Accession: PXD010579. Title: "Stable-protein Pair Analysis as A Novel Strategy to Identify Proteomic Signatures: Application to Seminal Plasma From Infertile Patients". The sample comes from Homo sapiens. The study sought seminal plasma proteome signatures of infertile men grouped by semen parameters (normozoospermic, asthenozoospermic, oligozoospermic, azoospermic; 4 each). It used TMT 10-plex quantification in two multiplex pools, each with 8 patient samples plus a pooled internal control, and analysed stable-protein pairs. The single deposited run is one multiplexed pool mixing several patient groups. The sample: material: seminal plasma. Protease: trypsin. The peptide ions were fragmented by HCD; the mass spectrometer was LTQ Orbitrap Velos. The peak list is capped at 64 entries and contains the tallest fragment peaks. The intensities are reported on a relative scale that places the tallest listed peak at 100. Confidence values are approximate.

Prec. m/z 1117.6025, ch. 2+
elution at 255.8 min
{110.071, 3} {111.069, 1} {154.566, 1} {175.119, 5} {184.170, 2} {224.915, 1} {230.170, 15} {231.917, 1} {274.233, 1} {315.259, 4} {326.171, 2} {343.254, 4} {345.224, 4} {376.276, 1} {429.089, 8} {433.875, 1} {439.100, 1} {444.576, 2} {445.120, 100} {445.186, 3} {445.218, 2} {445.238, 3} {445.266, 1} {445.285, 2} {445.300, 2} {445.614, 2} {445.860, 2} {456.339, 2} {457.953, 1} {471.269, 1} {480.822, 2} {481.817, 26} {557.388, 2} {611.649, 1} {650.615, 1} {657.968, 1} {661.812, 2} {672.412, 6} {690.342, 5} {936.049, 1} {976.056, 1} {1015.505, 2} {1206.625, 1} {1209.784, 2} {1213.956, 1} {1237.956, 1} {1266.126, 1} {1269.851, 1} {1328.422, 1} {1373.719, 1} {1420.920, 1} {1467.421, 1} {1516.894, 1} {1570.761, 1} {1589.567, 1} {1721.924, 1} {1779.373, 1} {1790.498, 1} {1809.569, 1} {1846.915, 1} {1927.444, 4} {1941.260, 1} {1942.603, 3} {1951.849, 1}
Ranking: {"[TMT6plex]-ILTDWTIFPLDTEDAVR": "high, 85%"}
Modifications: a TMT 6/10/11-plex tag on the N-terminus; Formula: C100[13C]4H161N22[15N]O31; Theoretical neutral mass: 2233.1833 Da; Mass error: +3.2 ppm; Intensity explained: 18%; Specificity: one end was not made by the enzyme; Residues whose order the peaks leave open: W5-F8, P9-D11, T12-D14, A15-V16
Ions assigned:
175.119 y1+
230.170 tag ion
315.259 a1+
343.254 b1+
345.224 y3+
456.339 b2+
557.388 b3+
672.412 b4+
690.342 y6+
1015.505 y9+